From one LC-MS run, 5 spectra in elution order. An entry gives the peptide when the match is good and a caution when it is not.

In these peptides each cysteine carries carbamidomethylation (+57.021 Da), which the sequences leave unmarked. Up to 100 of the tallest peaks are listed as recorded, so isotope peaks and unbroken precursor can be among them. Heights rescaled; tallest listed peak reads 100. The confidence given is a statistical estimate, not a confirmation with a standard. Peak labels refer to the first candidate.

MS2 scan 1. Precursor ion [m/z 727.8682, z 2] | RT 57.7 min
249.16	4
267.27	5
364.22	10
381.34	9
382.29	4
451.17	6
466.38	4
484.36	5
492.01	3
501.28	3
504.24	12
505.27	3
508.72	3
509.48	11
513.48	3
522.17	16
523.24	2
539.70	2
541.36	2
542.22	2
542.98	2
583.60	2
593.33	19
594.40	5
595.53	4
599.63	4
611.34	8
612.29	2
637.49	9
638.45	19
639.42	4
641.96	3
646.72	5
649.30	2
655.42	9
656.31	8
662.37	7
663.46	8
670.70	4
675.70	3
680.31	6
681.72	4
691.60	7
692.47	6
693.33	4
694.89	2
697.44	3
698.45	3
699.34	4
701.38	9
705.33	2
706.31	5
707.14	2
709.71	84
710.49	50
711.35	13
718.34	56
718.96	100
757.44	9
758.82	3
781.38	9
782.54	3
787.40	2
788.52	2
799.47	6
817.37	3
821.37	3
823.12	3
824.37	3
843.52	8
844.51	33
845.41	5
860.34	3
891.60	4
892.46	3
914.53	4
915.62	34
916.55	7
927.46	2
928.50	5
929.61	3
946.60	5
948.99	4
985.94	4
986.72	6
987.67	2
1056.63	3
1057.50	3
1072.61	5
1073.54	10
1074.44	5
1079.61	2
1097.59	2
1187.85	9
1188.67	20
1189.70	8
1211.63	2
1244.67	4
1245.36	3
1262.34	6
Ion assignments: none made
Assignment: none found

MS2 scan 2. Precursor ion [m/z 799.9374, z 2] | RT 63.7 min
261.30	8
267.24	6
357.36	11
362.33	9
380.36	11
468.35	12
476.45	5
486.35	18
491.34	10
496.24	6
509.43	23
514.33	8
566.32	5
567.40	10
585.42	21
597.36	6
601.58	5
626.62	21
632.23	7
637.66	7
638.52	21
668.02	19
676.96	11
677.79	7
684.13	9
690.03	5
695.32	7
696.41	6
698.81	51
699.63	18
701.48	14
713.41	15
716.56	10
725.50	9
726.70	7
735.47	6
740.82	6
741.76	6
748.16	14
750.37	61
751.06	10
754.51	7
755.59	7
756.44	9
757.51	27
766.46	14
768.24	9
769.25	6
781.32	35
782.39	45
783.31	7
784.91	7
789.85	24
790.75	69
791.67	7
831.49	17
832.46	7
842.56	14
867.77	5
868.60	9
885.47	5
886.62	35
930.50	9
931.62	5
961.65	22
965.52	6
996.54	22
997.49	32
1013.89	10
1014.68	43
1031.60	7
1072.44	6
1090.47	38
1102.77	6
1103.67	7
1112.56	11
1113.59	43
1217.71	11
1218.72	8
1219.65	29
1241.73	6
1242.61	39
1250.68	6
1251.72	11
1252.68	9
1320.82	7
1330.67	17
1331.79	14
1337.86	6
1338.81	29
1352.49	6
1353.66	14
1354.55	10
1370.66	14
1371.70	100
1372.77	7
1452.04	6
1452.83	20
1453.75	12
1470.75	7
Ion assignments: none made
Assignment: no confident match

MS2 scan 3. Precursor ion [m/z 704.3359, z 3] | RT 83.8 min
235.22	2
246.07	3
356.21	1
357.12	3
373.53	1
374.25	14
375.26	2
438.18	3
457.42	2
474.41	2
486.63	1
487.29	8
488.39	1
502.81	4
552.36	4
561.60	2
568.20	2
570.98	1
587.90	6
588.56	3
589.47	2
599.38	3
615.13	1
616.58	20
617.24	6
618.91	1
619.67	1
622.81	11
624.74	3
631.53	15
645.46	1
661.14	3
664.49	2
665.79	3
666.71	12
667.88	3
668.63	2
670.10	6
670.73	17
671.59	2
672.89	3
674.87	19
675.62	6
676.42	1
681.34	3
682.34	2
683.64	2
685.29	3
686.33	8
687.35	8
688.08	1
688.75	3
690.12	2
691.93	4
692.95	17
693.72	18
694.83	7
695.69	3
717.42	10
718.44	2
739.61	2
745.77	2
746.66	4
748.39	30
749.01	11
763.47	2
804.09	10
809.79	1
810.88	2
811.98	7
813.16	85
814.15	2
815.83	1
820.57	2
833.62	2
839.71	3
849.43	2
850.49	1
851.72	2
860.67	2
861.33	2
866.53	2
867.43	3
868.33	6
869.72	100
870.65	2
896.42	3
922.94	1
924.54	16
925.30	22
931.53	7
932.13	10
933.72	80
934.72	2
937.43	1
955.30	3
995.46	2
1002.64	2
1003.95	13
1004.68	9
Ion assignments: none made
Assignment: unknown

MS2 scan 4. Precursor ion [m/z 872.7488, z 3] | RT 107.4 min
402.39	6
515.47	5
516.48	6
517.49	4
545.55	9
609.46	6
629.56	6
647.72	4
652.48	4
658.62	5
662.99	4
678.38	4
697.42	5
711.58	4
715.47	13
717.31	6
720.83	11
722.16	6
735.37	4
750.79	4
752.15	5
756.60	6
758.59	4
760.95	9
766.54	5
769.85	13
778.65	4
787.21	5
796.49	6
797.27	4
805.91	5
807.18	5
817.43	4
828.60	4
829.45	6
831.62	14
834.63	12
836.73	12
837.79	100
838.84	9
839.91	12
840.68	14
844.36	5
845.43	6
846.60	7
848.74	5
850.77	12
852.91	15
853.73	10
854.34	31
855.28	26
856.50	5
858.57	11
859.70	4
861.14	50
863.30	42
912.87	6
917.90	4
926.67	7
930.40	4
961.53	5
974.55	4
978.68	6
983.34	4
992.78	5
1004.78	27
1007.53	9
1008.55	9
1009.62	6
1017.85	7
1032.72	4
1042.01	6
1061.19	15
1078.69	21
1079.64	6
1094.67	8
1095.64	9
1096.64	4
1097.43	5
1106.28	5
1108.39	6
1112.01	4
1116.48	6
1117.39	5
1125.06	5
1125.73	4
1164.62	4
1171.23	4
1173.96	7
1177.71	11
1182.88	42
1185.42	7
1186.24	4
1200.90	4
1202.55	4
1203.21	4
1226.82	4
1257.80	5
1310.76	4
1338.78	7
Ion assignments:
| m/z | ion |
|---|---|
| 652.48 | y6 |
| 1007.53 | y9 +NQL |
| 1078.69 | y10 +A |
| 1177.71 | y11 +V |
| 852.91 | y15^2 |
| 1004.78 | y18^2 +STD |
| 1061.19 | y19^2 +L |
| 1182.88 | y21^2 +DQ |
| 834.63 | y22^3 +H |
| 769.85 | b13^2 |
| 760.95 | b13-H2O^2 |
| 1079.64 | y10 isotope |
Assignment: DHDQLSTDFENHVANQLSGLFTK - confident, 99%
Calculated mass: 2615.2252 Da
Matched intensity: 20%
Bonds covered: 9 of 22
Species: Saccharomyces cerevisiae

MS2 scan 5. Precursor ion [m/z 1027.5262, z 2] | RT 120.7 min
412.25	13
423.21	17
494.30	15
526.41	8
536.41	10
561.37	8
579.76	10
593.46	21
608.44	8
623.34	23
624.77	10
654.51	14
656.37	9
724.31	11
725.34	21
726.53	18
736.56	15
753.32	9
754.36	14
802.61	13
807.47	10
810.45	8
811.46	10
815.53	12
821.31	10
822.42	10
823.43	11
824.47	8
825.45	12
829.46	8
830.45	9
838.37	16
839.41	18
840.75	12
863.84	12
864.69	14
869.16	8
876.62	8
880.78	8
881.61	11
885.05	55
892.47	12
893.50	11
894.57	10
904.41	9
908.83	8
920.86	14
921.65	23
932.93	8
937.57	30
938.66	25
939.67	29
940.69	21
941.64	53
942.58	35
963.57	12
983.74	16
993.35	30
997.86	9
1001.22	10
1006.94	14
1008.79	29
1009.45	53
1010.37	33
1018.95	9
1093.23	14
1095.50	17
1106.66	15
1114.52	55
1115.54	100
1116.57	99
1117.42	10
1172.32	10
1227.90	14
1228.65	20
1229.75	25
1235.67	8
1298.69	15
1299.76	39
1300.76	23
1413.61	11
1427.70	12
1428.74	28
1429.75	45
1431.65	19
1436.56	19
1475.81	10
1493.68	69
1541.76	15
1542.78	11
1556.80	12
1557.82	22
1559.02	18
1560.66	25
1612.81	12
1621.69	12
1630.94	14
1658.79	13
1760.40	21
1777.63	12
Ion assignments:
| m/z | ion |
|---|---|
| 494.30 | y4 |
| 623.34 | y5 +E |
| 993.35 | y8 +EQI |
| 1106.66 | y9 +L |
| 1235.67 | y10 +E |
| 1436.56 | y12 +SN |
| 1493.68 | y13 +G |
| 1621.69 | y14 +Q |
| 811.46 | y14^2 |
| 885.05 | y15^2 +F |
| 941.64 | y16^2 +I |
| 561.37 | b5 |
| 1431.65 | b13 |
| 1560.66 | b14 +E |
| 1413.61 | b13-H2O |
Assignment: TAIFQGSNELEQIESIFK - confident, 99%
Calculated mass: 2053.0368 Da
Matched intensity: 20%
Bonds covered: 10 of 17
Species: Saccharomyces cerevisiae

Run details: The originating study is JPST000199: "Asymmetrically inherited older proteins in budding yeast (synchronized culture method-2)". This one is from Saccharomyces cerevisiae. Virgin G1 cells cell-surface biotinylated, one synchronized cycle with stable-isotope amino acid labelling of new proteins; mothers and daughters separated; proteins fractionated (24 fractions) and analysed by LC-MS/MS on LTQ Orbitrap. Peptides were generated by digestion with trypsin. Spectrometer: LTQ Orbitrap. The fragment scans are low resolution (about ±0.5 m/z).